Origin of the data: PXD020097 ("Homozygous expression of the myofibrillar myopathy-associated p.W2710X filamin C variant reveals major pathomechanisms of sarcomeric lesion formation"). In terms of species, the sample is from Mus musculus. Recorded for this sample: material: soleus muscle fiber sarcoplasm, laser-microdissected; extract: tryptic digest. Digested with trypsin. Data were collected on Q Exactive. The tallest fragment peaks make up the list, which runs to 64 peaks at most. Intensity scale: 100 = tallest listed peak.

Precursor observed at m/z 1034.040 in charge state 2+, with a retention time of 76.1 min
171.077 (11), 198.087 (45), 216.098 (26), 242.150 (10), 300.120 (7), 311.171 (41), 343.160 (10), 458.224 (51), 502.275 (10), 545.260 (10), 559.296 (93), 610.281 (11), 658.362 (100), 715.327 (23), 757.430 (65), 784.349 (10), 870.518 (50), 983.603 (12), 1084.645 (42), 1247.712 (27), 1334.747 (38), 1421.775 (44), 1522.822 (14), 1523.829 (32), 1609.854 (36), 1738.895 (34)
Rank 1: [Carbamidomethyl]-ASIESTSSYTLLVVGNVNR, probability 70%
What each peak is: b2-H2O 198.087; b2 216.098; b3-H2O 311.171; b4 458.224; y4 502.275; b5 545.260; y5 559.296; y6 658.362; b7-H2O 715.327; y7 757.430; y8 870.518; y9 983.603; y10 1084.645; y11 1247.712; y12 1334.747; y13 1421.775; y14 1522.822; y15 1609.854; y16 1738.895